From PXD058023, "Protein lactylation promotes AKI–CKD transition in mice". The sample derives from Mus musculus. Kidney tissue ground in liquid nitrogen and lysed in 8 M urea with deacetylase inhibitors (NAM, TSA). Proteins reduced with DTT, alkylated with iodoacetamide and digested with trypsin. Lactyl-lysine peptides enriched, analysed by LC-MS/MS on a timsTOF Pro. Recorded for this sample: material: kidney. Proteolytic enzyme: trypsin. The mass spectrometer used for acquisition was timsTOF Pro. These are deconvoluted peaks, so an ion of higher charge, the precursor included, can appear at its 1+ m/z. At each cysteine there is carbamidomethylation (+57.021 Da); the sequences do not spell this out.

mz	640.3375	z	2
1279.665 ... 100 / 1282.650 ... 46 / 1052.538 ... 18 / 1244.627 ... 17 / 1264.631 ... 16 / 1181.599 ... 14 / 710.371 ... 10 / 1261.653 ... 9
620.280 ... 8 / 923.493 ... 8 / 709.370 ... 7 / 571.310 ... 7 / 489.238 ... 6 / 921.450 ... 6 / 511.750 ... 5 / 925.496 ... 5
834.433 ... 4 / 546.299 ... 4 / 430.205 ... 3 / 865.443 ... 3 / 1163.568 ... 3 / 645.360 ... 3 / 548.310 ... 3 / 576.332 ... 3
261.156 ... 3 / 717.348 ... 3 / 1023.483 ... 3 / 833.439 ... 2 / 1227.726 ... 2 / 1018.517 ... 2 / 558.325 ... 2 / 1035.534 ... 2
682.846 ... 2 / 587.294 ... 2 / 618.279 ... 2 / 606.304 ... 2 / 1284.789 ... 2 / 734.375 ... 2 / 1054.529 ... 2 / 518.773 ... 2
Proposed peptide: VQEK(+86.04)YVWNK (confidence 90%)
Mods: hydroxyisobutyrylation on K4; Theoretical neutral mass: 1278.6608 Da; Bond coverage: 6 of 8; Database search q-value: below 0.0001; Precursor neutral mass: 1278.660 Da
Identified fragments: 261.156 is y2; 430.205 is y3-NH3; 546.299 is y4; 571.310 is b4; 709.370 is y5; 717.348 is b5-NH3; 734.375 is b5; 833.439 is b6; 923.493 is y6; 1035.534 is y7-NH3; 1052.538 is y7; 1163.568 is y8-NH3; 1279.665 is p